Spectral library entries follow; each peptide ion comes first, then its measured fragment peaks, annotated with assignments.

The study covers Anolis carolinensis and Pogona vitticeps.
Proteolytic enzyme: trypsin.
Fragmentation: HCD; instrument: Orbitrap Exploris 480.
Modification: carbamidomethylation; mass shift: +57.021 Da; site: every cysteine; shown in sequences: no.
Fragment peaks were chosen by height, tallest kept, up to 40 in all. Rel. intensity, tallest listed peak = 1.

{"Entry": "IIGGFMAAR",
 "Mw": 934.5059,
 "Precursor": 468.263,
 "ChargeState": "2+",
 "mz_values": [120.081,127.088,129.102,136.077,145.098,173.093,175.120,199.181,226.086,226.113,227.177,307.213,317.198,393.162,427.474,448.235,463.020,464.198,652.323,667.432,692.321,709.347,718.422,822.434,838.454,895.528,905.952],
 "intensity_values": [0.04,0.02,0.06,0.02,0.06,0.05,0.06,0.44,0.03,0.04,0.08,0.02,0.03,0.02,0.02,0.03,0.02,0.02,0.05,0.09,0.03,1.00,0.02,0.17,0.02,0.02,0.02],
 "ion": ["imm(F)","","","","","","y1","a2","","","b2","","y3","internal-GGFM","","y4","","","y6","","y7-NH3","y7","","y8","","",""]}
Chance of being right: 0.99

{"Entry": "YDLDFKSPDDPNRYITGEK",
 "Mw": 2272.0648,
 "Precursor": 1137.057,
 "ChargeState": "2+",
 "mz_values": [126.342,126.398,127.087,129.103,155.082,171.077,276.173,279.099,333.180,434.227,507.211,541.193,612.314,626.286,654.277,782.371,783.401,810.407,833.394,869.409,883.944,941.459,949.470,992.516,998.001,998.499,1060.554,1064.492,1073.014,1077.573,1081.495,1102.546,1128.050,1128.540,1192.603,1196.519,1404.682,1406.665,1491.714,1619.812],
 "intensity_values": [0.07,0.11,0.08,0.23,0.08,0.07,0.13,0.13,0.09,0.19,0.23,0.07,0.07,0.12,0.15,0.11,0.10,0.09,0.06,0.36,0.36,0.07,0.09,0.13,0.23,0.31,0.07,0.13,0.08,1.00,0.11,0.06,0.10,0.30,0.21,0.38,0.40,0.08,0.38,0.07],
 "ion": ["","","","y1-H2O","","","internal-FK","b2","y3","y4","b4","","","a5","b5","b6","","y14++","","b7","y15++","y16++","","","y17++","y17++ 13C","y9-NH3","","","y9","b9","","prec-H2O++","prec-NH3++","y10","b10","y12","","y13","y14"]}
Chance of being right: 0.90